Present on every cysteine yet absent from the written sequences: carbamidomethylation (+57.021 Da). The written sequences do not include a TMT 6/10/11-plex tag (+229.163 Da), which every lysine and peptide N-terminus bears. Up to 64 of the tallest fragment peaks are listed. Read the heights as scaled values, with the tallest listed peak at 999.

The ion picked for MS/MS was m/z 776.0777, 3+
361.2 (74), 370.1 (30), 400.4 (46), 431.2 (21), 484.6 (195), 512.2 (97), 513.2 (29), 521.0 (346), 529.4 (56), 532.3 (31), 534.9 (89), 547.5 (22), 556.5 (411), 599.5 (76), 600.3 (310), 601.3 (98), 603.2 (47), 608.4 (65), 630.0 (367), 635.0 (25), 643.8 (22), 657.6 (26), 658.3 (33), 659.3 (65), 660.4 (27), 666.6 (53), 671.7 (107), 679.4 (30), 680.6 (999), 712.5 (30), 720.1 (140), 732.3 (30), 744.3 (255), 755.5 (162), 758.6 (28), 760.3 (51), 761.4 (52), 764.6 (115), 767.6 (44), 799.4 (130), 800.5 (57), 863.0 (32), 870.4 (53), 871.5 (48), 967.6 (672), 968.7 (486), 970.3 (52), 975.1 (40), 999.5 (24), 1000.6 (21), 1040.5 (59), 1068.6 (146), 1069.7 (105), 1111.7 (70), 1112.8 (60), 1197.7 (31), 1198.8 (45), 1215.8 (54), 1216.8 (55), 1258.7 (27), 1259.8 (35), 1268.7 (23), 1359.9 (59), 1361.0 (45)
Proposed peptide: MPAAPSGQAAFTPAPVATAQGR
Estimated probability: 0.99
Other possibilities: -
PTMs: only the fixed ones; Elemental formula: C99[13C]4H165N28[15N]O30S; Monoisotopic mass: 2325.2102 Da; Intensity explained: 76%; Species: Paratrimastix pyriformis
Marked peaks: 361.2 [b1] | 431.2 [y4] | 484.6 [y10^2] | 521.0 [b9^2] | 529.4 [b3] | 532.3 [y5] | 534.9 [y11^2] | 556.5 [b10^2] | 600.3 [b4] | 601.3 [b4 isotope] | 608.4 [y12^2] | 630.0 [b11^2] | 643.8 [y13^2] | 680.6 [b12^2] | 720.1 [b13-18^2] | 755.5 [b14-18^2] | 764.6 [b14^2] | 799.4 [y8] | 800.5 [y8 isotope] | 870.4 [y9] | 967.6 [y10] | 968.7 [y10 isotope] | 1040.5 [b9] | 1068.6 [y11] | 1069.7 [y11 isotope] | 1111.7 [b10] | 1112.8 [b10 isotope] | 1215.8 [y12] | 1258.7 [b11]

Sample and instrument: The biological material was derived from Paratrimastix pyriformis. Experimental condition: material: cells; tmt channels: differential centrifugation subcellular fractions (LOPIT). Protease for the digest: trypsin. Peptides were fragmented with CID and the spectra were recorded on Orbitrap Fusion. Fragment m/z values are accurate only to about 0.5.